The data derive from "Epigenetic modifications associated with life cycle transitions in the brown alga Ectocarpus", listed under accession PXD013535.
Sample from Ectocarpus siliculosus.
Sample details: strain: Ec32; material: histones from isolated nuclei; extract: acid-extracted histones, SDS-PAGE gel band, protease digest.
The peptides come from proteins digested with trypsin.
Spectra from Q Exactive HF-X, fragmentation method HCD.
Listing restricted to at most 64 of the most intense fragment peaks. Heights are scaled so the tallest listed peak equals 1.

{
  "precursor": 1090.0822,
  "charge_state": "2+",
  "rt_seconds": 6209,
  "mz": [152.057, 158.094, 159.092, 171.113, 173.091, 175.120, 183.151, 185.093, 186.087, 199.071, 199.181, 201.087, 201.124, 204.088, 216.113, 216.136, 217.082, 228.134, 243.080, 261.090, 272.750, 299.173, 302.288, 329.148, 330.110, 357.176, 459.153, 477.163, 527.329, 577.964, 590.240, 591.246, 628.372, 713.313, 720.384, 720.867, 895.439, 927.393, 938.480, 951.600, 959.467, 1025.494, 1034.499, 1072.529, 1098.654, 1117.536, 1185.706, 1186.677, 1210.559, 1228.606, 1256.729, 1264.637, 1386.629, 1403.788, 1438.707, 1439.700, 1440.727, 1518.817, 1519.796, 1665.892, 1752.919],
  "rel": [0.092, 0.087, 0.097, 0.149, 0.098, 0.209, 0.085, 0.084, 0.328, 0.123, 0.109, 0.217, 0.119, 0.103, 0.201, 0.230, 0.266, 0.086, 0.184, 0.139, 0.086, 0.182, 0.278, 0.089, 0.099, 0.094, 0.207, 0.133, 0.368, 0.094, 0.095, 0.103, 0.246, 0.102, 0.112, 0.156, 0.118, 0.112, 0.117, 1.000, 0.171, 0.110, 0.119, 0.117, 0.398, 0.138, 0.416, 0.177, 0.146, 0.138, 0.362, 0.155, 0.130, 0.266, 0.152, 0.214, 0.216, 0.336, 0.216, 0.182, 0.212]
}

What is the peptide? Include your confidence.
ANLQSFDFASFPILTPAALR - near certain

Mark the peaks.
y9+ 951.60
y11+ 1185.71
y10+ 1098.65
y5+ 527.33
y12+ 1256.73
y14+ 1518.82
b2+ 186.09
y13+ 1403.79
y6+ 628.37
b13+ isotope 1439.70
y16+ 1752.92
y1+ 175.12
b3+ 299.17
y15+ 1665.89
b13+ 1438.71
b11-H2O+ 1210.56
a2+ 158.09
NL internal 228.13

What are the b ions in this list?
b2, b3 and b13.

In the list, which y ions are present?
y1, y5, y6, y9, y10, y11, y12, y13, y14, y15 and y16.

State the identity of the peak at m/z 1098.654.
The ion observed at m/z 1098.654 is y10+. It represents the last 10 residues (FPILTPAALR), charge 1+.

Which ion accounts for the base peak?
m/z: 951.600 | Ion: y9+ | Description: the last 9 residues (PILTPAALR), charge 1+